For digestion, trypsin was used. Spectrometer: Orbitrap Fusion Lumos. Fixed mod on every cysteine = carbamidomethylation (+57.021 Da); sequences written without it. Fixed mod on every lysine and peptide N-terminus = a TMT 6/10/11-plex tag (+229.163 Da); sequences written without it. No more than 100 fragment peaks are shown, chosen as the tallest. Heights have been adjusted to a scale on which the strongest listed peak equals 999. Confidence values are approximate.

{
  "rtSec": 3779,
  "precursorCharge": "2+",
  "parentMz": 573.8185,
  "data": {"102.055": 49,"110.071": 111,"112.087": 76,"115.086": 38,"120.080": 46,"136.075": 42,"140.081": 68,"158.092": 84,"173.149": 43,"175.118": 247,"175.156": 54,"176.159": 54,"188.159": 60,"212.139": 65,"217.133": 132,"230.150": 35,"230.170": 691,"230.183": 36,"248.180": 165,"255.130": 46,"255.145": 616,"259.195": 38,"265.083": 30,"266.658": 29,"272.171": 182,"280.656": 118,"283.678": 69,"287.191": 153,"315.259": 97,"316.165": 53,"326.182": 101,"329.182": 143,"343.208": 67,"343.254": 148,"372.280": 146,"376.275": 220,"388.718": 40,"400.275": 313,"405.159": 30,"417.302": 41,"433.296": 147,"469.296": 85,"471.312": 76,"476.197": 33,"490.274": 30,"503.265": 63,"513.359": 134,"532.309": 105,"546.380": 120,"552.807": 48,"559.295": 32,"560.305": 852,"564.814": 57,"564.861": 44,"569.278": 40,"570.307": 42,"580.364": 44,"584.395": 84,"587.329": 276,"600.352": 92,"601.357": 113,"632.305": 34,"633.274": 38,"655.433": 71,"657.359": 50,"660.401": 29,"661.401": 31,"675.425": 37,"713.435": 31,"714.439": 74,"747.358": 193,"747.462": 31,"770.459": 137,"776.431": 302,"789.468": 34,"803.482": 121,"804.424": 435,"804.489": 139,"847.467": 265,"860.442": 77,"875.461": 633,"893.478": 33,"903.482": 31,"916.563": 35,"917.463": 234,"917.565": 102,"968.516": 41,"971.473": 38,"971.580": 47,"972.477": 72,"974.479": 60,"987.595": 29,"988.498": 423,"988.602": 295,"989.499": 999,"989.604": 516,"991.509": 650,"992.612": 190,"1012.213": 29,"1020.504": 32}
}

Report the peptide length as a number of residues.
Length: 8 residues.

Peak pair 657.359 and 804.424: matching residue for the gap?
Delta = 147.065; match: phenylalanine (F) (residue mass 147.068).

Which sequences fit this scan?
#1 GLCPFAPR (0.99)

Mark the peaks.
112.09: immonium R-NH3
120.08: immonium F
158.09: y1-NH3
175.12: y1
230.17: intact tag
255.15: y2-NH3
259.20: a1
272.17: y2
287.19: b1
316.17: internal-PFA
326.18: y3-NH3
343.21: y3
372.28: a2
400.28: b2
405.16: internal-CPF
476.20: internal-CPFA
490.27: y4
532.31: a3
560.31: b3
564.81: precursor-H2O(2+)
570.31: y5-NH3
587.33: y5
657.36: b4
747.36: y6
776.43: a5
804.42: b5
847.47: a6
860.44: y7
875.46: b6

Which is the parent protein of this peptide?
Aspartate dehydrogenase domain-containing protein (A0ABI8AKT2), residues 292 to 299; number of other genes with the same peptide: 2.

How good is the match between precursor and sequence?
The calculated m/z equals 573.8182; accordingly, the error equals +0.5 ppm.